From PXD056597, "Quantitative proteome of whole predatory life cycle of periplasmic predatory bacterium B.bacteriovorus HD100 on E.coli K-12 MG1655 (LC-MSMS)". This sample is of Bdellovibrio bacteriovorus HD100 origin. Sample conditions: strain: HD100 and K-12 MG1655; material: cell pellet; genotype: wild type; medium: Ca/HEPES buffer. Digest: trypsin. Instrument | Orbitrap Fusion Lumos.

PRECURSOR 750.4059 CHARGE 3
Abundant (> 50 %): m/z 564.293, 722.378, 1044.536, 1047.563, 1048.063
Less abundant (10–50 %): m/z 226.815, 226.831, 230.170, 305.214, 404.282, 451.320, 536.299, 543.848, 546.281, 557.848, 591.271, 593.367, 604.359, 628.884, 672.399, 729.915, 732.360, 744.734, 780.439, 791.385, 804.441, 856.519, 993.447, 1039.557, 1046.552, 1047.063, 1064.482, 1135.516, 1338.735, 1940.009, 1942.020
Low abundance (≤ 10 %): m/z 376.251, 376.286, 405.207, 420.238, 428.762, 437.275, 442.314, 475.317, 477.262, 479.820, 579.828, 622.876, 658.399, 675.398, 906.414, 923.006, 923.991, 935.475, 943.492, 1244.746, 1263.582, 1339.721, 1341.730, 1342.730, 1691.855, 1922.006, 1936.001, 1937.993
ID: [+304.2071]-LRELGIQAASDTVGETER
Certainty: near certain
Monoisotopic mass: 2248.1984 Da
Explained intensity: 25%
Bond coverage: 10 of 17
Precursor neutral mass: 2248.196 Da
Fragment matches: y(7) = 791.385; b(11) 2+ = 729.915; b(7) 2+ = 557.848; b(8) 2+ = 593.367; precursor-NH3 3+ = 744.734; y(9) = 993.447; y(11) = 1135.516; b(9) 2+ = 628.884; y(10) = 1064.482; b(5)-NH3 = 856.519; b(12) 2+ = 780.439; tag ion = 305.214; y(5) = 591.271; b(10) 2+ = 672.399; b(5) 2+ = 437.275; y(8) = 906.414; b(5)-NH3 2+ = 428.762; y(12) = 1263.582; y(3) = 405.207; b(15) 2+ = 923.006
Probably co-isolated: [+304.2071]-VAEAEMATMEK[+304.2071]K[+304.2071], charge 3, m/z 750.76; its peaks: y(1) = 451.320; b(2) = 475.317; b(3) = 604.359; b(4) = 675.398; b(5) = 804.441; b(6) = 935.475; y(5) = 1244.746